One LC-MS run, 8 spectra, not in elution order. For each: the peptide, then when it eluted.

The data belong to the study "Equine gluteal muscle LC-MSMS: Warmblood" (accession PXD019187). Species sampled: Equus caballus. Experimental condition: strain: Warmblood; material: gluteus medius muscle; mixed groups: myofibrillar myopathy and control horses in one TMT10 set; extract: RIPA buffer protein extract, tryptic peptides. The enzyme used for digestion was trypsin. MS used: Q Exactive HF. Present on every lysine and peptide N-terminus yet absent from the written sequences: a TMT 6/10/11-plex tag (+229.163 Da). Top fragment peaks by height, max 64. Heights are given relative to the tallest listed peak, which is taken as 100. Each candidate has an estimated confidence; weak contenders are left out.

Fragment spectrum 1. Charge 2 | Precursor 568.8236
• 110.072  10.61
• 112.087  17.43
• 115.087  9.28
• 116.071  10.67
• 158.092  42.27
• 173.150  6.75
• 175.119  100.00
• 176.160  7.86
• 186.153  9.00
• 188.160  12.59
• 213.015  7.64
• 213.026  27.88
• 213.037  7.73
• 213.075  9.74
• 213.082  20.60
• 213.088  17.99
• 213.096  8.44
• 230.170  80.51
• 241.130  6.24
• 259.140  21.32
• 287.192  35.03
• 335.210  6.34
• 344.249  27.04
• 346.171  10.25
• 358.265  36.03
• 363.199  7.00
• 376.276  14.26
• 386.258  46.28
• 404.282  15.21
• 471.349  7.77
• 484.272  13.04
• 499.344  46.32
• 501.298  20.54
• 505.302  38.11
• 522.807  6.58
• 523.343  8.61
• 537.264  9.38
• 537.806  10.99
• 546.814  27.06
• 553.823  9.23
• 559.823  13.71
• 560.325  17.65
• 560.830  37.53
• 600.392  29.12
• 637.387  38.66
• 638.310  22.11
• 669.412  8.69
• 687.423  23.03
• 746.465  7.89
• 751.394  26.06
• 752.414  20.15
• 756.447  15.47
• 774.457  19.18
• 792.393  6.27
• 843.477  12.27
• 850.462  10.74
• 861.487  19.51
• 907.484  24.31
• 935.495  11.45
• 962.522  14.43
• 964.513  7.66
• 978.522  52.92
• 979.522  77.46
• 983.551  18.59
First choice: GVITSSSTR (near certain)
Interpreted peaks: 175.119 y1, 230.170 intact tag, 499.344 b3, 386.258 b2, 158.092 y1-17, 358.265 a2, 287.192 b1, 600.392 b4, 751.394 y7, 687.423 b5, 638.310 y6, 259.140 y2-17, 861.487 b7, 774.457 b6, 560.325 precursor-18^2 iso1, 112.087 imm R-17, 756.447 b6-18, 559.823 precursor-18^2, 843.477 b7-18, 850.462 y8, 346.171 y3-17, 537.264 y5, 669.412 b5-18, 746.465 a6, 471.349 a3, 363.199 y3
RT: 29.5 min

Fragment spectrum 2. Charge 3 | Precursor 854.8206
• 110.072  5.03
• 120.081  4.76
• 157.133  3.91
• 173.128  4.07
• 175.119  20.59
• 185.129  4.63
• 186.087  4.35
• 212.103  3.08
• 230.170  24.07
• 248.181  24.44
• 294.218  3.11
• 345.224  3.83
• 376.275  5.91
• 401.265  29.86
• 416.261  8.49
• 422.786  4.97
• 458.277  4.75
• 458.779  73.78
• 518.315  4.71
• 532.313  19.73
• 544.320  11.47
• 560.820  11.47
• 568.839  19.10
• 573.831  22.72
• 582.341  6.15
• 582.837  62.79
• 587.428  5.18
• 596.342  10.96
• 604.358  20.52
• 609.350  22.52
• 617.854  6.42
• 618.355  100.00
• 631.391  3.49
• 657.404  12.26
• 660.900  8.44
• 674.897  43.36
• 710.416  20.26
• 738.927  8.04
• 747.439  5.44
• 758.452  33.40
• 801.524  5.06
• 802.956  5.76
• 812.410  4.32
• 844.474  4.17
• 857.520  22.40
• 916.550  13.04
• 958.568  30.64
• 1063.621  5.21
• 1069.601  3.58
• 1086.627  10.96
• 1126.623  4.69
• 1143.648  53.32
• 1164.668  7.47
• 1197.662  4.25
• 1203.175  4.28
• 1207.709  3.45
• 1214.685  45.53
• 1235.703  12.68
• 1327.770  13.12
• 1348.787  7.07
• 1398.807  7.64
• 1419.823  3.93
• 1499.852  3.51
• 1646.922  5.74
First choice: KVDDFTALAGQTVTLQAAVR (near certain)
Interpreted peaks: 618.355 b7^2, 458.779 b4^2, 582.837 b6^2, 1143.648 y11, 1214.685 y12, 674.897 b8^2, 758.452 y7, 958.568 y9, 401.265 b3^2, 230.170 intact tag, 573.831 b6-18^2, 609.350 b7-18^2, 857.520 y8, 175.119 y1, 710.416 b9^2, 532.313 b5^2, 1327.770 y13, 916.550 b4, 1235.703 b7, 657.404 y6, 544.320 y5, 1086.627 y10, 416.261 y4, 738.927 b10^2, 1398.807 y14, 1164.668 b6, 1348.787 b8, 802.956 b11^2, 1646.922 y16, 1063.621 b5, 587.428 b1, 801.524 b3, 120.081 imm F, 1126.623 y11-17, 185.129 int(AL), 186.087 int(GQ), 1197.662 y12-17, 844.474 b12-18^2, 1419.823 b9, 157.133 int(AL-28), 345.224 y3, 1069.601 y10-17, 1499.852 y15, 1207.709 a7, 294.218 b1^2
RT: 77.3 min

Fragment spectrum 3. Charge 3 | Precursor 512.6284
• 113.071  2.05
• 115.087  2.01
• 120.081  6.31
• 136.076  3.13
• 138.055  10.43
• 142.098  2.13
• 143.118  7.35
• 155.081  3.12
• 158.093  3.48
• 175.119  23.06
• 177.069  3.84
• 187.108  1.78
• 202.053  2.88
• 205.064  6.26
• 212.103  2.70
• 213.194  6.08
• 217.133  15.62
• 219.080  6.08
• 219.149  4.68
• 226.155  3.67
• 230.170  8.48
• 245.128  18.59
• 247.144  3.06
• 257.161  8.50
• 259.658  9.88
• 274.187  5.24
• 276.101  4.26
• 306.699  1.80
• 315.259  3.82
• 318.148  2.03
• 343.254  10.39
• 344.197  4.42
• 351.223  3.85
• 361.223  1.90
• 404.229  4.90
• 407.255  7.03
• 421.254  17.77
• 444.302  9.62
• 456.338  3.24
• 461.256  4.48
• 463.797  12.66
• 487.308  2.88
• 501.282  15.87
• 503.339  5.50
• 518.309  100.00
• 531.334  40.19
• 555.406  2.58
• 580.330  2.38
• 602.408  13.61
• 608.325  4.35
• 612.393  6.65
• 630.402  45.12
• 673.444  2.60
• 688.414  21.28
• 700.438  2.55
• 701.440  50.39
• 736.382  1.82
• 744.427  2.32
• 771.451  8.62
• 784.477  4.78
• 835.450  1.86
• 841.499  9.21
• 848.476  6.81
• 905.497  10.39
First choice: LTSVAM(ox)GIPFVR (near certain)
Interpreted peaks: 518.309 y4, 701.440 b5, 630.402 b4, 531.334 b3, 175.119 y1, 688.414 y6, 245.128 int(PF), 421.254 y3, 501.282 y4-17, 217.133 int(PF-28), 602.408 a4, 343.254 b1, 905.497 b7, 259.658 y4^2, 444.302 b2, 841.499 b7-64, 771.451 y7-64, 257.161 y2-17, 230.170 intact tag, 848.476 b6, 612.393 b4-18, 120.081 imm F, 205.064 int(M(ox)G), 219.080 int(AM(ox)), 503.339 a3, 274.187 y2, 404.229 y3-17, 784.477 b6-64, 219.149 int(FV-28), 344.197 int(PFV), 276.101 int(AM(ox)G), 177.069 int(M(ox)G-28), 315.259 a1, 158.093 y1-17, 247.144 int(FV), 673.444 a5, 318.148 int(VAM(ox)), 835.450 y7, 187.108 int(SV)
RT: 76.6 min

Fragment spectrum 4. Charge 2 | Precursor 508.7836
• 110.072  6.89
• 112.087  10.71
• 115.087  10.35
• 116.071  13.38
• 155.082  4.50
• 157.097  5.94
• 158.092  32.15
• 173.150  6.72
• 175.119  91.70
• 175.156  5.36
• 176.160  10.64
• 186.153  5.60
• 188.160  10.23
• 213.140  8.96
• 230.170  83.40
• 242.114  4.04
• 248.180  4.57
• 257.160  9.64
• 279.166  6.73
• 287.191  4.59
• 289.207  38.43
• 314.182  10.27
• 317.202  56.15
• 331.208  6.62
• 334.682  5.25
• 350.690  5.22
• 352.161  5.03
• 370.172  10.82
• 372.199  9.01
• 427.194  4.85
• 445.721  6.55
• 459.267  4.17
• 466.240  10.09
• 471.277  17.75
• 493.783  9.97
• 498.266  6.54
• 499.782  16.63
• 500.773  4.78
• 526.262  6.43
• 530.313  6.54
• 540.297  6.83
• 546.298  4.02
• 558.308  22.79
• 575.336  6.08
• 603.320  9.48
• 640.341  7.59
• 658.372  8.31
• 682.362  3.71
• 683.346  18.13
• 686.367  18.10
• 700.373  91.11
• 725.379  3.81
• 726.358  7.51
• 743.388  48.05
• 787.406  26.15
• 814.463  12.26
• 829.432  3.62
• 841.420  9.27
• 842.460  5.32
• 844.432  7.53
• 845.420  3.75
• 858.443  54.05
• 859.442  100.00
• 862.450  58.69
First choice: SPGSQGVR (near certain)
Interpreted peaks: 175.119 y1, 700.373 y7, 230.170 intact tag, 317.202 b1, 743.388 b6, 289.207 a1, 158.092 y1-17, 558.308 b4, 683.346 y7-17, 686.367 b5, 471.277 b3, 499.782 precursor-18^2, 814.463 a7, 370.172 int(PGSQ), 112.087 imm R-17, 314.182 y3-17, 257.160 y2-17, 603.320 y6, 658.372 a5, 726.358 b6-17, 540.297 b4-18, 331.208 y3, 530.313 a4, 526.262 int(PGSQGV), 157.097 int(GV), 842.460 b7, 350.690 y7^2, 427.194 int(PGSQG), 155.082 int(PG), 459.267 y4, 242.114 int(PGS), 546.298 y5, 725.379 b6-18, 682.362 y7-18
RT: 20.4 min

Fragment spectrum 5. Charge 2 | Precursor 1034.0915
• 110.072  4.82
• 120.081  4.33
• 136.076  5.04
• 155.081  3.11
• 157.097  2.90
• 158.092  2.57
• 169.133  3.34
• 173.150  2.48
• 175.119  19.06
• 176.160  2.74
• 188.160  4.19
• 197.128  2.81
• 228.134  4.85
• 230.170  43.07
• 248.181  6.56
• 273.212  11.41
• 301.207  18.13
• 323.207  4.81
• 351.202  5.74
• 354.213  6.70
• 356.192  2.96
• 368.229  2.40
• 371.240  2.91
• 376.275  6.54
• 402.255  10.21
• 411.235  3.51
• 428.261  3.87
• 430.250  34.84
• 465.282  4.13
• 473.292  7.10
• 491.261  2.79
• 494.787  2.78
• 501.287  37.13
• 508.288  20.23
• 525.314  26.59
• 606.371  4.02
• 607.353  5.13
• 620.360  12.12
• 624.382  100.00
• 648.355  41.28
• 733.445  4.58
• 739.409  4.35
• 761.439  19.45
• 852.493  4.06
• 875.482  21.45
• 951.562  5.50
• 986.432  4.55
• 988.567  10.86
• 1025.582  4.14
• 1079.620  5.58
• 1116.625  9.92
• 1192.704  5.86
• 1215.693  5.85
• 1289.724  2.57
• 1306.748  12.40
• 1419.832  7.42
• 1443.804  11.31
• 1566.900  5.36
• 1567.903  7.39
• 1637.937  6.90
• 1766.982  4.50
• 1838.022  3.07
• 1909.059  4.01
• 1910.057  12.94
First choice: AEAFINLQVIDVPGPVR (near certain)
Interpreted peaks: 624.382 y6, 230.170 intact tag, 648.355 b4, 501.287 b3, 430.250 b2, 525.314 y5, 875.482 b6, 508.288 y5-17, 761.439 b5, 175.119 y1, 301.207 b1, 1306.748 y12, 620.360 a4, 273.212 a1, 1443.804 b11, 988.567 b7, 402.255 a2, 1116.625 b8, 1419.832 y13, 1567.903 y14 iso1, 473.292 a3, 1637.937 y15, 354.213 y3-17, 1192.704 y11, 1215.693 b9, 351.202 int(VPGP), 1079.620 y10, 951.562 y9, 1566.900 y14, 607.353 y6-17, 228.134 int(IN), 733.445 a5, 1766.982 y16, 739.409 y7, 120.081 imm F, 1025.582 precursor-17^2, 852.493 y8, 428.261 y4, 411.235 y4-17, 169.133 int(VP-28), 155.081 int(PG), 356.192 int(NLQ), 371.240 y3, 197.128 int(VP), 1289.724 y12-17, 158.092 y1-17
RT: 87.6 min

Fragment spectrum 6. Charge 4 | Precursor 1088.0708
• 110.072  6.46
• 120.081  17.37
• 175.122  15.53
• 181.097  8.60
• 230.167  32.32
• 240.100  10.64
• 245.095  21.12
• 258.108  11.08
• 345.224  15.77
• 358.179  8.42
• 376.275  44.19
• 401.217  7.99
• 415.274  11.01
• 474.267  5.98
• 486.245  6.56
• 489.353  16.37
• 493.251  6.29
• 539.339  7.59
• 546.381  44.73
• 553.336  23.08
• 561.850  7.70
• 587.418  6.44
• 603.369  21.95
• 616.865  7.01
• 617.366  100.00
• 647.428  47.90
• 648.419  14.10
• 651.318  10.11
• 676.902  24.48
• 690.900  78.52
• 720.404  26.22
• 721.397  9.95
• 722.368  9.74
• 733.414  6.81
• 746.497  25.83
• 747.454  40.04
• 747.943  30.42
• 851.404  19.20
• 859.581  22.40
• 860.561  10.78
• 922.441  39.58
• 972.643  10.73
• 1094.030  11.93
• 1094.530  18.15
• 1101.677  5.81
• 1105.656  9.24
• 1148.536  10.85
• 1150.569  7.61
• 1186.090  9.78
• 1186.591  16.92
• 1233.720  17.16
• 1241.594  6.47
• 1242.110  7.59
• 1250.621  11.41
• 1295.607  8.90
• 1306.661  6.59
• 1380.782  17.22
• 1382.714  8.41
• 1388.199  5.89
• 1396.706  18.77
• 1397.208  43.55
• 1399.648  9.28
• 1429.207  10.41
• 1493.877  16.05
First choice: KIEFEQFLPM(ox)LQAISNNKDQGSYEDFVEGLR (near certain)
Interpreted peaks: 617.366 b6^2, 690.900 b7^2, 720.404 y6, 553.336 b5^2, 1094.530 y17^2 iso1, 120.081 imm F, 1380.782 b7, 1233.720 b6, 1186.591 y19^2 iso1, 1493.877 b8, 345.224 y3, 1094.030 y17^2, 1186.090 y19^2, 1399.648 y12, 1105.656 b5, 358.179 int(LPM(ox)), 1150.569 y18^2, 1306.661 y21^2, 474.267 y4
RT: 93.2 min

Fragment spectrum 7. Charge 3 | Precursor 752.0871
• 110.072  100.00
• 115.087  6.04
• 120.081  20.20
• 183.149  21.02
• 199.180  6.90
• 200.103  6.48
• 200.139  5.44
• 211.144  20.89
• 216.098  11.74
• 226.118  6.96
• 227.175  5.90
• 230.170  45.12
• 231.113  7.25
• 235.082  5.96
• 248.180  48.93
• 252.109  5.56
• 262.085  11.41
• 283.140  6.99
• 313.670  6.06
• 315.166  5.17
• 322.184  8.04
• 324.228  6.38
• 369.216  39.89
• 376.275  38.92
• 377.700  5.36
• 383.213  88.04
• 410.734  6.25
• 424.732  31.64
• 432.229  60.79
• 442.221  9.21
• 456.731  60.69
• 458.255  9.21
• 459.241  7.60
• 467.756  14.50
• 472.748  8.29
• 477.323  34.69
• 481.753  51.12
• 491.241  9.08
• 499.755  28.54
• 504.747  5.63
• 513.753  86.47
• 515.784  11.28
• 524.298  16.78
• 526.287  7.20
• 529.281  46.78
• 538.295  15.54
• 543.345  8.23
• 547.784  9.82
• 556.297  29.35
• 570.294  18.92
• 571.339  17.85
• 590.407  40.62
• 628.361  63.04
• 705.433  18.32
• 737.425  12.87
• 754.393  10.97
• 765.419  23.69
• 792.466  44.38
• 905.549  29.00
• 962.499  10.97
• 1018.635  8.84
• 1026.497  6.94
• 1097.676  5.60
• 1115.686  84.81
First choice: NGGLGHM(ox)NIPLLSDLTK (near certain)
Interpreted peaks: 110.072 imm H, 383.213 b6^2, 513.753 b8^2, 1115.686 y8, 628.361 b5, 456.731 b7^2, 230.170 intact tag, 792.466 y5, 590.407 y3, 376.275 y1, 477.323 y2, 905.549 y6, 765.419 b6, 183.149 int(IP-28), 211.144 int(IP), 570.294 b9^2, 705.433 y4, 571.339 b4, 737.425 a6, 262.085 int(M(ox)N), 962.499 b8-64, 458.255 b3, 1018.635 y7, 543.345 a4, 526.287 int(PLLSD), 1026.497 b8, 199.180 int(LL-28), 324.228 int(IPL), 227.175 int(LL), 504.747 b8-18^2, 1097.676 y8-18
RT: 72.7 min

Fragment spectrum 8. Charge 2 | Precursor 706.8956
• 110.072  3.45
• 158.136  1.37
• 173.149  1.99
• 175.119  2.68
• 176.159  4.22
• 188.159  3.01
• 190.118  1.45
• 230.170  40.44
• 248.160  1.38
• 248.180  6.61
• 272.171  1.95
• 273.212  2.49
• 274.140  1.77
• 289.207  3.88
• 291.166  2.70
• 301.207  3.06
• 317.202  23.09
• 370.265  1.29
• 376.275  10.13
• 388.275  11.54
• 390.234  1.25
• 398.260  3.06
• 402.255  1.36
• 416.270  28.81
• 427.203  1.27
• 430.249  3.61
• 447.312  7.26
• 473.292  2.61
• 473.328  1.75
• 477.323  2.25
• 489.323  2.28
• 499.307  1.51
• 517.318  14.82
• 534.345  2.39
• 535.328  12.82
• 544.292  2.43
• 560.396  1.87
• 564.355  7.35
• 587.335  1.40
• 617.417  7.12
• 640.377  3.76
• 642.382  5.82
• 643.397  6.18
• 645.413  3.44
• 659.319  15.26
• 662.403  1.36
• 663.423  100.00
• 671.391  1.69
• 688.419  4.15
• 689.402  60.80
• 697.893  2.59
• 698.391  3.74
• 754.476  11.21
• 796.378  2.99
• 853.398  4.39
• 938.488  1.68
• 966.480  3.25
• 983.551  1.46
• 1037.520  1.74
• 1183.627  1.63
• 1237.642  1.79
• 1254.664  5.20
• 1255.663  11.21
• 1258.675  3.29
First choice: AENDHGIAK (near certain)
Interpreted peaks: 230.170 intact tag, 659.319 b4, 754.476 y5, 376.275 y1, 447.312 y2, 617.417 y4, 853.398 b6, 698.391 precursor-17^2, 430.249 b2, 110.072 imm H, 966.480 b7, 301.207 b1, 796.378 b5, 697.893 precursor-18^2, 273.212 a1, 544.292 b3, 560.396 y3, 1037.520 b8, 938.488 a7, 983.551 y7, 402.255 a2, 427.203 b6^2
RT: 29.8 min